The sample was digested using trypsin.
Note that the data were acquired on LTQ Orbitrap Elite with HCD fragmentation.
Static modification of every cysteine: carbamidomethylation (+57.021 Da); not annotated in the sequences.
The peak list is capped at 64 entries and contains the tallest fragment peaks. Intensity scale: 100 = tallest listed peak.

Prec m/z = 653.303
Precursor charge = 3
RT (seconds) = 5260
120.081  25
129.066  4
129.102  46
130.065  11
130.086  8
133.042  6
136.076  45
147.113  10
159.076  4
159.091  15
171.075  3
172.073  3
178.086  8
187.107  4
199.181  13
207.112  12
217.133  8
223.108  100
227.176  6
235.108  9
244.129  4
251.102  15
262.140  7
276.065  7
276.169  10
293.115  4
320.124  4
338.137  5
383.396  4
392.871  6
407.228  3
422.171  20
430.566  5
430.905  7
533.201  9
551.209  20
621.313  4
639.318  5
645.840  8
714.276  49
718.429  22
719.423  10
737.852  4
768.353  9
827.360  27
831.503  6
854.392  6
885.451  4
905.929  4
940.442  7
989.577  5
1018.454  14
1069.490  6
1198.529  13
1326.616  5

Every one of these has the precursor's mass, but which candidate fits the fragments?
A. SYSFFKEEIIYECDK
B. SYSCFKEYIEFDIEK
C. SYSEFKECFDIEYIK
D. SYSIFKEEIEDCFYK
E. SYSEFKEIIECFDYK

A = SYSFFKEEIIYECDK.

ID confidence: 99%
Matched peaks: 120.081: imm F, 129.102: y_1-H2O, 130.086: y_1-NH3, 133.042: imm C(cam), 136.076: imm Y, 147.113: y_1, 199.181: internal II-CO, 207.112: internal SF-CO, 223.108: a_2, 227.176: internal II, 235.108: internal SF, 244.129: y_2-H2O, 251.102: b_2, 262.140: y_2, 276.065: internal CD, 276.169: internal FK, 293.115: internal YE, 320.124: b_3-H2O, 338.137: b_3, 422.171: y_3, 533.201: y_4-H2O, 551.209: y_4, 714.276: y_5, 827.360: y_6, 854.392: y_13++, 940.442: y_7, 1018.454: b_8, 1069.490: y_8, 1198.529: y_9, 1326.616: y_10